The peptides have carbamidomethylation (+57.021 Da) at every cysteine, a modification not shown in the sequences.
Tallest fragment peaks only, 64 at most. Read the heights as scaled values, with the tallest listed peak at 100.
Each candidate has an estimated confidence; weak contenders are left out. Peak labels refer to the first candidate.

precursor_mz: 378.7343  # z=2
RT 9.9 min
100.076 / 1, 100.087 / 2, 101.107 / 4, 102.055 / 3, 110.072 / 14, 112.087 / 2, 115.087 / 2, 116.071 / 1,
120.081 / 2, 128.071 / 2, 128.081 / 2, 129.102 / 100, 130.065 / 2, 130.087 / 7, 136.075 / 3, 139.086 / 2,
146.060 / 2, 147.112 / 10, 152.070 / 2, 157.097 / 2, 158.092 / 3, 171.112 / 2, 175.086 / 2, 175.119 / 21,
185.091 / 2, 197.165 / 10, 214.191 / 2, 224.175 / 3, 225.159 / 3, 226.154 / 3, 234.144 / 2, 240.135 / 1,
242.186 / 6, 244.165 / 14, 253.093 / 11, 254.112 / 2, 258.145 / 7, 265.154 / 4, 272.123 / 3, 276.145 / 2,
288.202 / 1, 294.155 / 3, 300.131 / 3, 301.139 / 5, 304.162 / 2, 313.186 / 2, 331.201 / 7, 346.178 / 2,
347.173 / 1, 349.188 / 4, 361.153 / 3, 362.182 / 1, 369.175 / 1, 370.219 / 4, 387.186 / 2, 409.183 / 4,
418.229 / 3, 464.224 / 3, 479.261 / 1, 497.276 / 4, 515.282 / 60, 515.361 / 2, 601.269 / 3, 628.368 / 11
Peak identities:
- y1 +K, 147.112
- y2 +P, 244.165
- y3 +S, 331.201
- y4 +S, 418.229
- y5 +P, 515.282
- y5(2+), 258.145
- y6 +L, 628.368
- b2 +KL, 242.186
- y1-H2O, 129.102
- y1-NH3, 130.087
- y2-H2O, 226.154
- y3-H2O, 313.186
- y5-H2O, 497.276
- b2-H2O, 224.175
- b2-NH3, 225.159
- a1, 101.107
- a2, 214.191
- precursor-NH3(2+), 370.219
- int. PSS-H2O, 254.112
- int. PSS, 272.123
- int. PSSP, 369.175
Candidate: KLPSSPK, probability 99%
Mods: none
Precursor mass error: -0.1 ppm
Intensity explained: 64%
Cleavages seen: 6 of 6
Stretches of unproven order: none

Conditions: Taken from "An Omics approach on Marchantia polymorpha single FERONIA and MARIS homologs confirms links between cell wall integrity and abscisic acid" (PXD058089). Biological source: Marchantia polymorpha. Sample details: run type: fraction series; material: thallus with rhizoids; pooled conditions: Tak-1, Tak-2, Mpfer-1, Mpmri-1; extract: strong cation exchange fractionation; fraction: SCX fraction 8. Digestion enzyme: trypsin. Acquired on Q Exactive Plus with HCD.